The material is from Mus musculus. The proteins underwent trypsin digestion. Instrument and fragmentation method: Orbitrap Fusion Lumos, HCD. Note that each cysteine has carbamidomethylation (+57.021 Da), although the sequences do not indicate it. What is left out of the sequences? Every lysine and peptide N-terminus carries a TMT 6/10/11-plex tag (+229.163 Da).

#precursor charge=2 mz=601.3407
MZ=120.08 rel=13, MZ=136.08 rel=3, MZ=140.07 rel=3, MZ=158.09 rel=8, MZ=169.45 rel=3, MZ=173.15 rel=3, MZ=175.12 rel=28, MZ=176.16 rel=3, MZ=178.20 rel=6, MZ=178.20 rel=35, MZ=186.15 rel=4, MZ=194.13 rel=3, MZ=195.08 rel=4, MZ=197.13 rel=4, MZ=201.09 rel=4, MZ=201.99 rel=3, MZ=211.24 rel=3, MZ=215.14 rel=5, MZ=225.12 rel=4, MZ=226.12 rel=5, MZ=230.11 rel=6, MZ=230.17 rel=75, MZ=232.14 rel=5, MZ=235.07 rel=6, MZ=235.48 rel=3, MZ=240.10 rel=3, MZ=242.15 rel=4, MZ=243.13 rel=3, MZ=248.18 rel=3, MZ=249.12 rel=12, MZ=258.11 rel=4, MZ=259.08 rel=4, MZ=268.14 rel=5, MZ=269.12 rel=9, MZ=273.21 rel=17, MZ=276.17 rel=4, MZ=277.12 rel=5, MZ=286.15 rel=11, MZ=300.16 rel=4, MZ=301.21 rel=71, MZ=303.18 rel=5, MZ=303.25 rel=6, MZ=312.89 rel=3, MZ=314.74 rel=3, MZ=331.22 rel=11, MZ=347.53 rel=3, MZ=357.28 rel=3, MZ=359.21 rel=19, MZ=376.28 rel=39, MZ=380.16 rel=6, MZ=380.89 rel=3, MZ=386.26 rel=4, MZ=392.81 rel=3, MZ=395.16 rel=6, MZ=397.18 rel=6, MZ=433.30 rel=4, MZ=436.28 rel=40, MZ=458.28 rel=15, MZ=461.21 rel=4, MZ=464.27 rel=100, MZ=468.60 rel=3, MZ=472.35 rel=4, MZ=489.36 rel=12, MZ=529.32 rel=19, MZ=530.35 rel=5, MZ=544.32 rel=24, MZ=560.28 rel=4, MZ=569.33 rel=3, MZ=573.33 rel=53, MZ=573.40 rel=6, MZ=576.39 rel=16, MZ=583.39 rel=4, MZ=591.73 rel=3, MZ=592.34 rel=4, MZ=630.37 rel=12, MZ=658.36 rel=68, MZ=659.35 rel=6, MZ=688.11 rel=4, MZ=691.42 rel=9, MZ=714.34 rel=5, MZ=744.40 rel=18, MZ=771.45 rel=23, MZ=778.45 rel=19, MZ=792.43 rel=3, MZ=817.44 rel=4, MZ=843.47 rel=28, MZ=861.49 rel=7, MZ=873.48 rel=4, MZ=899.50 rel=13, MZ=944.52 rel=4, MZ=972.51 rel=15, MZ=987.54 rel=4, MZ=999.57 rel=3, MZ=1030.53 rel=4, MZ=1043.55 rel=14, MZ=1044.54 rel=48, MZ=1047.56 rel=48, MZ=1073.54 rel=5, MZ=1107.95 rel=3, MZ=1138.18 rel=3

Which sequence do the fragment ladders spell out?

Precursor: m/z 601.3407; charge: 2+; neutral mass: 1200.667 Da.

y-ion series, C-terminus onward, starting at 19.018 (water plus a proton):
y1 175.12: +156.10 = R
y2 303.18: +128.06 = Q
y4 544.32: +241.14 = a gap (could be L/I + Q, in either order)
y6 744.40: +200.08 = a gap (could be A + E, in either order)
y7 843.47: +99.07 = V
Last y ion to MH+: 358.20 = E with the terminal +229.16

b series, reading in from the N-terminus, initial value a proton (1.007):
b1 359.21: +358.20 = E with the terminal +229.16
b2 458.28: +99.07 = V
b3 529.32: +71.04 = A
b4 658.36: +129.04 = E
b5 771.45: +113.09 = L/I
b6 899.50: +128.05 = Q
What remains between the final b ion and the whole peptide (MH+, less water)? 284.16 = a gap (could be Q + R, in either order)

The matched peptide is EVAELQQR, calculated mass 1200.667 Da. Note that the steps do not separate L from I.

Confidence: 98%
Peak identities: 175.12: y1 +R; 303.18: y2 +Q; 544.32: y4 +LQ; 744.40: y6 +AE; 843.47: y7 +V; 359.21: b1 +E; 458.28: b2 +V; 529.32: b3 +A; 658.36: b4 +E; 771.45: b5 +L; 899.50: b6 +Q; 158.09: y1-NH3; 286.15: y2-NH3; 331.22: a1; 630.37: a4; 592.34: prec-H2O^2; 300.16: VAE internal; 230.17: whole tag